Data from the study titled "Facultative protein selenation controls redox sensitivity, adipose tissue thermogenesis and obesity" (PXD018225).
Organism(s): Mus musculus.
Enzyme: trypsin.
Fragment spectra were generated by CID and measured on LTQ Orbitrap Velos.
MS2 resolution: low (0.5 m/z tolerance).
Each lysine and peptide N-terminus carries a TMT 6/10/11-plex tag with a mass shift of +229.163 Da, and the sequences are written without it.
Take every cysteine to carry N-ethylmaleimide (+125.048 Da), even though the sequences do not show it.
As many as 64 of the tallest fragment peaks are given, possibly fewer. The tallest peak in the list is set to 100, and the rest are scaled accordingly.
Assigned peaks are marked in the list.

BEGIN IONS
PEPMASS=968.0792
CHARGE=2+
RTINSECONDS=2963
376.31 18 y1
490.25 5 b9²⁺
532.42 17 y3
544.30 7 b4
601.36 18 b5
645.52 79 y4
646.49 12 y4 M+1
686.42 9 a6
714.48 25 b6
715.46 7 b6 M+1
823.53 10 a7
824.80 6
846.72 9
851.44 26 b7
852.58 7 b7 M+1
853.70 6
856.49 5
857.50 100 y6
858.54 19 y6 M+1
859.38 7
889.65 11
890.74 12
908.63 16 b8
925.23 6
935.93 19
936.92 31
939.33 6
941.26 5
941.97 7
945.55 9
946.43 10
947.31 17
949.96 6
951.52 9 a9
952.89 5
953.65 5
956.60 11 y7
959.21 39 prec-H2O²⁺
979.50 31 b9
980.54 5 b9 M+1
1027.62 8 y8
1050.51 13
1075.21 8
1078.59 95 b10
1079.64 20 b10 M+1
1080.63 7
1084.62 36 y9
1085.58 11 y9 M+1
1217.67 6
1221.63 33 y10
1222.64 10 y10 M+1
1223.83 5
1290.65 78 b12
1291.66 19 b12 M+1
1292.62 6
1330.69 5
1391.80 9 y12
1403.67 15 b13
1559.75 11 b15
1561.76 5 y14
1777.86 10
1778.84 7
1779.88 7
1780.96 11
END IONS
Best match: GSGLGLHGAVPDIGVK (confidence 99%)
Modified residues: only the fixed ones | Calculated monoisotopic mass: 1934.1355 Da | Intensity explained: 75% | From protein: AHNAK nucleoprotein (Ahnak, E9Q616) | Organism: Mus musculus | Measured neutral mass: 1934.144 Da | Residues whose order the peaks leave open: G1-S2, G3-L4, P11-D12, G14-V15